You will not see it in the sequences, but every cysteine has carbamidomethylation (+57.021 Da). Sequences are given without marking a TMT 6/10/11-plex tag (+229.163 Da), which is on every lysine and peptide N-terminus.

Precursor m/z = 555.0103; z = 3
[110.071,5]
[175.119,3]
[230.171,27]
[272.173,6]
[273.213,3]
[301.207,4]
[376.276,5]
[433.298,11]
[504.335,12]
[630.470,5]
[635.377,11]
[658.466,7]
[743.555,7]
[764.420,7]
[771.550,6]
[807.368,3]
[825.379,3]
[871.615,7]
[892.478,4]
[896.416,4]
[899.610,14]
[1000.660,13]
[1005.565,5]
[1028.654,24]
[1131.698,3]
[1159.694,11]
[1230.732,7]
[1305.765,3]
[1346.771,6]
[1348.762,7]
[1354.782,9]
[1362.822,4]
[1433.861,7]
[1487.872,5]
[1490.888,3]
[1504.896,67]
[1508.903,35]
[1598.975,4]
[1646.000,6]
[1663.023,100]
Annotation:
1663.023: parent
230.171: cleaved tag
1028.654: b5
899.610: b4
1000.660: a5
504.335: y3
1159.694: b6
433.298: y2
635.377: y4
871.615: a4
658.466: b2
1230.732: b7
743.555: a3
764.420: y5
771.550: b3
376.276: y1
630.470: a2
1005.565: y7
1362.822: y8
301.207: b1
892.478: y6
1131.698: a6
273.213: a1
Candidate: AKLQEMAGK
Estimated probability: 0.99
Alternative assignments: -
PTMs: only the fixed ones
Formula: C65[13C]12H134N15[15N]3O19S
Mass error: -1.0 ppm
Bond coverage: 8 of 8
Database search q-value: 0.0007
Protein: Envoplakin (EVPL, Q92817)
Taxon: Homo sapiens
Residues the ladder does not order: none

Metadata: Material from Homo sapiens was analysed. Recorded for this sample: material: esophageal biopsy; multiplexed: Barrett's esophagus, paired adjacent normal and non-Barrett's control biopsies. Peptides were produced with trypsin as the protease. The spectra were recorded on Q Exactive HF-X. Charge deconvolution was applied to those fragments whose charge was readable.